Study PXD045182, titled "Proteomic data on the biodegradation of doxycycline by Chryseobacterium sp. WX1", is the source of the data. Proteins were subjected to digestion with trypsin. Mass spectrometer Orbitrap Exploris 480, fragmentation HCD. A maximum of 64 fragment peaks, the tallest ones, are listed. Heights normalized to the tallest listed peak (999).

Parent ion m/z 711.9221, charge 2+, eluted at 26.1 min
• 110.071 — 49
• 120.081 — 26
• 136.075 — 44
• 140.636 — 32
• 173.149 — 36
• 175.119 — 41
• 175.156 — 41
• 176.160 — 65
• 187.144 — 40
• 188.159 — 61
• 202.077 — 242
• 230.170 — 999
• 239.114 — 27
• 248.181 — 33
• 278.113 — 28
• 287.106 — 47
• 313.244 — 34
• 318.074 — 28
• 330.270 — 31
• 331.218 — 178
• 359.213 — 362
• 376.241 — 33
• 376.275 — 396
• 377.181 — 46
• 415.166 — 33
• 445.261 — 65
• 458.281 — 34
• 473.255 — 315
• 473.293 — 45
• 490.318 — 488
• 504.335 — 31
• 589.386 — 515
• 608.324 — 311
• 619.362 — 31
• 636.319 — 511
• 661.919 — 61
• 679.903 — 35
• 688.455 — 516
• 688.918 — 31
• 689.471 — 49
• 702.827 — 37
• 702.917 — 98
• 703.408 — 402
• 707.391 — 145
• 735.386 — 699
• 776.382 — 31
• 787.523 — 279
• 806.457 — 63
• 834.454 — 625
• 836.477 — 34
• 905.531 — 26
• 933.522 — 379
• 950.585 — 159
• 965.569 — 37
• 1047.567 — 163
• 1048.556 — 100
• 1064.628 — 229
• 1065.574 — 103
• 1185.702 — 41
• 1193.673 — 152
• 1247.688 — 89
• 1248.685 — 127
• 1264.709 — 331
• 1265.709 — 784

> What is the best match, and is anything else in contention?
[TMT6plex]-ENYVVVNK[TMT6plex]
Conf.: near certain
Could also be: none

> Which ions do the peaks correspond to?
- y1, 376.28
- y2, 490.32
- y3, 589.39
- y4, 688.46
- y5, 787.52
- y6, 950.59
- y7, 1064.63
- b1, 359.21
- b2, 473.26
- b3, 636.32
- b4, 735.39
- b5, 834.45
- b6, 933.52
- b7, 1047.57
- y2-NH3, 473.29
- a1, 331.22
- a2, 445.26
- a3, 608.32
- a4, 707.39
- a5, 806.46
- a6, 905.53
- p-H2O²⁺, 702.92
- p-NH3²⁺, 703.41
- internal NY, 278.11
- internal NYV, 377.18
- Y immonium, 136.08
- intact tag, 230.17

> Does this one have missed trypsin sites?
It has none.